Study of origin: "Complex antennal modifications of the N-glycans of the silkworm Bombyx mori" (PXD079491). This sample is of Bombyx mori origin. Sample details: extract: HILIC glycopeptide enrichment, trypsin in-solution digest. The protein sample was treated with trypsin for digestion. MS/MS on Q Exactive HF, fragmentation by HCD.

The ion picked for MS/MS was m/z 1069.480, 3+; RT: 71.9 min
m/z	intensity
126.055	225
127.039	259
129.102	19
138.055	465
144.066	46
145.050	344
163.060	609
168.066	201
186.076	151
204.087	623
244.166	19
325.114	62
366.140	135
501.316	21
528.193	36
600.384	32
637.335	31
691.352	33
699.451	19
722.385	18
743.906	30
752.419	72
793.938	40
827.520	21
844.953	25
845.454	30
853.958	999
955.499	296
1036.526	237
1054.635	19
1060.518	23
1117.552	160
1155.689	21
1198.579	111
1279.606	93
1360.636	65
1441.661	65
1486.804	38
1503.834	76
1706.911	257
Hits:
- AN(+1702.58)YTNLQVVTRPK: good
Modifications: an N-glycan of composition HexNAc2Hex8 on N2
Bonds covered: 7 of 12
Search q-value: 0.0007
Order taken from the database: A1-Y3, N5-L6, T10-R11, P12-K13
Annotated peaks: y1-H2O 129.102, oxonium HexNAc fragment 138.055, oxonium HexNAc fragment 144.066, oxonium HexNAc-2H2O 168.066, oxonium HexNAc-H2O 186.076, oxonium HexNAc 204.087, y2 244.166, oxonium HexHexNAc 366.140, y4 501.316, oxonium Hex2HexNAc 528.193, y5 600.384, Y2 3+ 637.335, Y3 3+ 691.352, y6 699.451, Y0 2+ 752.419, y7 827.520, Y1 2+ 853.958, Y2 2+ 955.499, Y3 2+ 1036.526, y9 1054.635, Y4 2+ 1117.552, y10 1155.689, Y5 2+ 1198.579, Y0 1503.834, Y1 1706.911